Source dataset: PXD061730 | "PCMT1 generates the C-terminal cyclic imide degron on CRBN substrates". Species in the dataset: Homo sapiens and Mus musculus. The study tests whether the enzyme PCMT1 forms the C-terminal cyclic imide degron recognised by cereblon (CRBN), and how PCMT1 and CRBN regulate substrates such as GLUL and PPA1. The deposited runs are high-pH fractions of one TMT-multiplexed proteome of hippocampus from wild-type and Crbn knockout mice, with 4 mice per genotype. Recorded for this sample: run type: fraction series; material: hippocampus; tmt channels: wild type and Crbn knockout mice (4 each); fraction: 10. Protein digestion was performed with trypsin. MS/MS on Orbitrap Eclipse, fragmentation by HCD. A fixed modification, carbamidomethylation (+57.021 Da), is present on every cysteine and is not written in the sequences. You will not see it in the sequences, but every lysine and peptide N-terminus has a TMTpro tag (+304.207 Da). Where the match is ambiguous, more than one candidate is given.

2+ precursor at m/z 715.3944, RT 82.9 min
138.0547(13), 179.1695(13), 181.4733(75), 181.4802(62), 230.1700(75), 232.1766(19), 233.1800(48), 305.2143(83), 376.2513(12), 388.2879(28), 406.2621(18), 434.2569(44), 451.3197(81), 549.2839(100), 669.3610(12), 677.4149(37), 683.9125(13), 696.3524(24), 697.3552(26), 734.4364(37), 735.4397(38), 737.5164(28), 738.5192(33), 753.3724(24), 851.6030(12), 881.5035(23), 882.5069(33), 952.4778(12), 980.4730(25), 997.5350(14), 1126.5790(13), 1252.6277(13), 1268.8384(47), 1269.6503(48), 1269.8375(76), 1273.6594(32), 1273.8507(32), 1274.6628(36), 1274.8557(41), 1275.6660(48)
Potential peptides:
1. EDFGPEK (confidence 0.99)
Elemental formula: C52[13C]14H102N10[15N]4O20 | Theoretical neutral mass: 1428.7746 Da | Mass error: -0.2 ppm | Backbone bonds with an ion: 5 of 6 | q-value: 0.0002 | From protein: Microtubule-associated protein 1B (Map1b, P14873) | Position in protein: 1465-1471 | Observed mass: 1428.774 Da | Stretches of unproven order: P5-E6
Marked peaks:
ion	m/z
y1	451.32
y3	677.41
y4	734.44
y5	881.50
b1	434.26
b2	549.28
b3	696.35
b4	753.37
a1	406.26
cleaved tag	305.21